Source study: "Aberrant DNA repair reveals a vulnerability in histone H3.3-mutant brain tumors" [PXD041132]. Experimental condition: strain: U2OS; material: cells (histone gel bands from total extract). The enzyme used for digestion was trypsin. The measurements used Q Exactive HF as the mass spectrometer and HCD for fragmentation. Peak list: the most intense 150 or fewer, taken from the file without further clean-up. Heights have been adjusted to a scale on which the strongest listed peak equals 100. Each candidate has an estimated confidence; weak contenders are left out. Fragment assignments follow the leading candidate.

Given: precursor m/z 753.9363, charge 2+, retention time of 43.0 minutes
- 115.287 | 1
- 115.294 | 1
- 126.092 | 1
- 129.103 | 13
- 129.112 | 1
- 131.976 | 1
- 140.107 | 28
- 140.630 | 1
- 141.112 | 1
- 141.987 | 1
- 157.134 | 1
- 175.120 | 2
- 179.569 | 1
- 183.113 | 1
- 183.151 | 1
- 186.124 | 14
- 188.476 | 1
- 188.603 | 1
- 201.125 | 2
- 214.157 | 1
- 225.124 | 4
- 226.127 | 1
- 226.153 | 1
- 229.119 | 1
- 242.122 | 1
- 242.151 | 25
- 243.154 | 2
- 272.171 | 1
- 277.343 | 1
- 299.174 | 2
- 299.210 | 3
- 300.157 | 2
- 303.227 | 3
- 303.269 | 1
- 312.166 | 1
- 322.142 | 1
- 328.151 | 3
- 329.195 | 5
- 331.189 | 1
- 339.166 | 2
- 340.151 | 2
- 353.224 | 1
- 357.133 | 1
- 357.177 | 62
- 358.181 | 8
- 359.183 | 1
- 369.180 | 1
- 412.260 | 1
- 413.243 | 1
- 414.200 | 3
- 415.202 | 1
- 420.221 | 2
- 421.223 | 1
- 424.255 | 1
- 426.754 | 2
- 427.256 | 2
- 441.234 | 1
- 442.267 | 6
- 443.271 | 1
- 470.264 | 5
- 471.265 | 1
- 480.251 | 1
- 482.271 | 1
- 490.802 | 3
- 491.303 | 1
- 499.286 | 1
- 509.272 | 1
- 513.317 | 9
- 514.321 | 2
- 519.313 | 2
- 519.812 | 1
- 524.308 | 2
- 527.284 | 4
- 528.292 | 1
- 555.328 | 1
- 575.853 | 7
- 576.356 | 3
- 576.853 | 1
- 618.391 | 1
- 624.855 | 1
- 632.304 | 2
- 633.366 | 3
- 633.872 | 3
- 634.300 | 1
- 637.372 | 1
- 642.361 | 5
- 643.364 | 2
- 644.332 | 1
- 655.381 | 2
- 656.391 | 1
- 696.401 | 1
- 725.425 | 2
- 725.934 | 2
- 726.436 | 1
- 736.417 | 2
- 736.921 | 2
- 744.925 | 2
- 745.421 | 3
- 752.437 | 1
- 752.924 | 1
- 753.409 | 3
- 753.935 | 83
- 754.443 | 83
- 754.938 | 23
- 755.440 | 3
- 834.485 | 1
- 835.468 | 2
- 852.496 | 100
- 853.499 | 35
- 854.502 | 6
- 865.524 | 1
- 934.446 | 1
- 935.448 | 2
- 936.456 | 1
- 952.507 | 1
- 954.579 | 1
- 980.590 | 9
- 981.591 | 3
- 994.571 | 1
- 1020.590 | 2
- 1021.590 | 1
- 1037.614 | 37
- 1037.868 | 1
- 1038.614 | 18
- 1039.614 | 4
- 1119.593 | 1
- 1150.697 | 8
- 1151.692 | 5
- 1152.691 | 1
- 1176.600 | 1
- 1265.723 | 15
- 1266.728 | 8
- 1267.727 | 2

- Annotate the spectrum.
  Imm-R = 129.112, y1 = 175.120, internal GK = 186.124, internal DI-28 = 201.125, a2 = 214.157, b2-17 = 225.124, b2-17 isotope = 226.127, internal DI = 229.119, b2 = 242.151, b2 isotope = 243.154, y2 = 272.171, internal IGK = 299.210, internal K(+56.03)D = 300.157, y3-17 = 312.166, y3 = 329.195, b3-18 = 339.166, b3-17 = 340.151, b3 = 357.177, b3 isotope = 358.181, b3 2nd isotope = 359.183, internal K(+56.03)DI = 413.243, b8-18^2 = 424.255, y7^2 = 426.754, internal IEK(+56.03) = 427.256, a4 = 442.267, a4 isotope = 443.271, b4 = 470.264, b4 isotope = 471.265, y8^2 = 490.802, y8^2 isotope = 491.303, a5 = 499.286, b5-18 = 509.272, y4 = 513.317, y4 isotope = 514.321, y9^2 = 519.313, y9^2 isotope = 519.812, internal PIEK(+56.03) = 524.308, b5 = 527.284, b5 isotope = 528.292, y10^2 = 575.853, y10^2 isotope = 576.356, y10^2 2nd isotope = 576.853, y11-17^2 = 624.855, y11^2 = 633.366, y11^2 isotope = 633.872, b6-18 = 637.372, y5 = 642.361, y5 isotope = 643.364, b6 = 655.381, y12^2 = 725.425, parent-18^2 = 744.925, parent-17^2 = 745.421, parent^2 = 753.935, parent^2 isotope = 754.443, parent^2 2nd isotope = 754.938, parent^2 3rd isotope = 755.440, y7-18 = 834.485, y7-17 = 835.468, y7 = 852.496, y7 isotope = 853.499, y7 2nd isotope = 854.502, b8 = 865.524, y8 = 980.590, y8 isotope = 981.591, b9 = 994.571, y9-17 = 1020.590, y9-17 isotope = 1021.590, y9 = 1037.614, y9 isotope = 1038.614, y9 2nd isotope = 1039.614, y10 = 1150.697, y10 isotope = 1151.692, y10 2nd isotope = 1152.691, y11 = 1265.723, y11 isotope = 1266.728, y11 2nd isotope = 1267.727

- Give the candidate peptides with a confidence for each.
  GK(+56.03)DIGKPIEK(+56.03)GPR (0.90)

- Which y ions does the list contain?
  y1, y2, y3, y4, y5, y7, y8, y9, y10, y11 and y12.